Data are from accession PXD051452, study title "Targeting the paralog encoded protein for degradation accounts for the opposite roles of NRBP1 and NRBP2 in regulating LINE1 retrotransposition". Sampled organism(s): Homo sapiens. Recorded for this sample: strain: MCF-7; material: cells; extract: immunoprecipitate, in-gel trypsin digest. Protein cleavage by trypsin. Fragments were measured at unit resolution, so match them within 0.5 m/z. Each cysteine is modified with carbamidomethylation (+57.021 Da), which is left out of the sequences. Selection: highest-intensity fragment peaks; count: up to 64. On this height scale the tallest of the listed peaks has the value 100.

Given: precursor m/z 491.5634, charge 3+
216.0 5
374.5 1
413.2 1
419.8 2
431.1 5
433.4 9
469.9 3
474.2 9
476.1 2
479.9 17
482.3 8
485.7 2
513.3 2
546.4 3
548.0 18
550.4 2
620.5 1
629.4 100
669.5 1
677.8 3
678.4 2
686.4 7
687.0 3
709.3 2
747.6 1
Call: TNYNDRYDE(+14.02)IR
Reliability: high, 85%
Not ruled out: n/a
Calculated mass: 1471.6692 Da
Matched intensity: 71%
Backbone bonds with an ion: 7 of 10
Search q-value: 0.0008
Protein: Large ribosomal subunit protein eL8 (RPL7A, P62424)
Protein positions: 224-234
Neutral mass: 1471.668 Da
Stretches of unproven order: N4-D5, E9-R11
Fragment annotation:
mz,ion
431.1,y3
546.4,y4
709.3,y5
433.4,y6^2+
548.0,y8^2+
629.4,y9^2+
686.4,y10^2+
216.0,b2
476.1,b4-NH3